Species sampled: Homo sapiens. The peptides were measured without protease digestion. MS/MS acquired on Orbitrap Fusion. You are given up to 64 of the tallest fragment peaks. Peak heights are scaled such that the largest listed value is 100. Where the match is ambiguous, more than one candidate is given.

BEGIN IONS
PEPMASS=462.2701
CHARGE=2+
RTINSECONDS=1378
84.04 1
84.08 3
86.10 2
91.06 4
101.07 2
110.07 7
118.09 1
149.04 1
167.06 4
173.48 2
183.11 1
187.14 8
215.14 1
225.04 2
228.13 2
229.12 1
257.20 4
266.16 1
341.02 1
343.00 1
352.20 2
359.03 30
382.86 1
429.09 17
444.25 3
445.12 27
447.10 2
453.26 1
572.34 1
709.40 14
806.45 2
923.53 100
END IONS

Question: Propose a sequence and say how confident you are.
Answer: TLHKPTQV, 0.98

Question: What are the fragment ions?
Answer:
- p, 923.53
- y6, 709.40
- a2, 187.14
- immonium H, 110.07
- immonium K-NH3, 84.08
- y4, 444.25
- b3, 352.20
- b7, 806.45
- immonium L/I, 86.10
- immonium Q, 101.07
- y2-H2O, 228.13
- y2-NH3, 229.12
- p-H2O 2+, 453.26
- y1, 118.09
- y5, 572.34
- immonium Q-NH3, 84.04
- b2, 215.14

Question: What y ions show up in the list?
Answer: y1, y4, y5 and y6.

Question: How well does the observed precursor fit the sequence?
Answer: By calculation the m/z is 462.2691, which means an error of +2.2 ppm.